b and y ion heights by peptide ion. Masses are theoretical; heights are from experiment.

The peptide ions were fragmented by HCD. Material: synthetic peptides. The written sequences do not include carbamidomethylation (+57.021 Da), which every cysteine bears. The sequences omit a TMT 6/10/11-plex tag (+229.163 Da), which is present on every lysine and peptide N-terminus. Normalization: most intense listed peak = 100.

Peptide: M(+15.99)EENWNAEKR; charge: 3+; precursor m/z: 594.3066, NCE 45
175.119 100 y1
266.692 66 y2(2+)
331.213 3 y3(2+)
366.732 8 y4(2+)
377.206 7 b1
423.753 11 y5(2+)
506.248 6 b2
516.793 11 y6(2+)
532.377 24 y2
573.815 28 y7(2+)
635.291 7 b3
638.336 20 y8(2+)
661.419 6 y3
702.857 30 y9(2+)
732.457 11 y4
749.334 11 b4
846.500 23 y5
1032.579 11 y6
1146.622 10 y7
1275.664 3 y8

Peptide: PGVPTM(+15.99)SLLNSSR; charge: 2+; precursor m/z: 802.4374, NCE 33
175.119 12 y1
262.151 3 y2
349.183 2 y3
384.244 29 b2
463.226 4 y4
483.313 100 b3
576.310 3 y5
681.413 4 b5
689.394 5 y6
915.481 2 b7
1028.565 2 b8
1121.562 20 y10
1141.649 2 b9
1220.630 1 y11
1255.692 2 b10
1277.652 1 y12

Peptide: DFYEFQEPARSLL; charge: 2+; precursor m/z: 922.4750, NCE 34
132.102 1 y1
245.186 3 y2
345.197 100 b1
393.229 1 y7(2+)
488.319 8 y4
492.266 41 b2
559.356 3 y5
655.329 29 b3
656.409 78 y6
756.870 20 b10(2+)
784.371 60 b4
800.386 9 b11(2+)
856.928 9 b12(2+)
931.440 27 b5
1059.499 25 b6
1060.579 28 y9
1188.541 36 b7
1352.684 11 y11
1356.631 2 b9
1499.753 23 y12

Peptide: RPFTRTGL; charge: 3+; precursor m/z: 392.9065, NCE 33
132.102 52 y1
189.123 30 y2
193.639 80 b1(2+)
242.166 2 b2(2+)
290.171 11 y3
315.700 6 b3(2+)
366.224 11 b4(2+)
386.271 17 b1
396.224 26 y7(2+)
444.274 4 b5(2+)
446.272 24 y4
523.309 4 b7(2+)
547.320 100 y5
694.388 37 y6
731.440 4 b4
791.441 50 y7

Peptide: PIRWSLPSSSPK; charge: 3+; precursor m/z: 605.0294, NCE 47
237.168 13 y2(2+)
298.708 24 b3(2+)
327.223 2 b1
376.276 53 y1
391.747 4 b4(2+)
416.242 1 y6(2+)
435.263 18 b5(2+)
440.307 24 b2
473.328 100 y2
491.805 4 b6(2+)
540.332 5 b7(2+)
560.361 16 y3
583.848 4 b8(2+)
596.408 8 b3
627.364 2 b9(2+)
647.393 16 y4
687.391 2 y10(2+)
734.425 16 y5
782.487 3 b4
831.477 16 y6
869.519 7 b5
944.561 1 y7
982.604 3 b6
1031.593 1 y8
1166.688 1 b8

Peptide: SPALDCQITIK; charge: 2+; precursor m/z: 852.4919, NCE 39
317.202 94 b1
376.276 100 y1
485.292 42 b3
489.360 42 y2
590.407 71 y3
598.376 28 b4
694.394 7 y10(2+)
703.492 25 y4
713.403 58 b5
831.550 11 y5
873.434 11 b6
991.581 25 y6
1001.492 30 b7
1106.608 9 y7
1114.576 11 b8
1215.624 7 b9
1219.692 4 y8

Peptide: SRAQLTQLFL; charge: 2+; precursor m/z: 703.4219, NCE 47
132.102 17 y1
279.170 37 y2
317.202 15 b1
393.245 25 b5(2+)
443.769 85 b6(2+)
473.303 31 b2
507.798 100 b7(2+)
544.340 61 b3
545.324 15 y9(2+)
564.340 7 b8(2+)
672.399 34 b4
785.483 17 b5
886.531 49 b6
1014.589 32 b7

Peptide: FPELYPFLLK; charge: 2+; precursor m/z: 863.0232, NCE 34
376.276 41 y1
377.239 100 b1
489.360 25 y2
602.444 15 y3
603.334 30 b3
716.418 31 b4
749.512 3 y4
846.565 83 y5
879.481 36 b5
1009.628 22 y6
1122.712 5 y7
1236.687 3 b8
1348.808 51 y9

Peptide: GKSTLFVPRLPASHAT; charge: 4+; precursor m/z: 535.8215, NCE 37
120.066 5 y1
191.103 4 y2
328.162 1 y3
416.768 2 b4(2+)
473.310 9 b5(2+)
482.306 6 b9(3+)
520.001 3 b10(3+)
546.845 10 b6(2+)
552.352 1 b11(3+)
576.031 16 b12(3+)
596.379 23 b7(2+)
605.042 100 b13(3+)
650.728 7 b14(3+)
863.543 1 b12(2+)
907.059 3 b13(2+)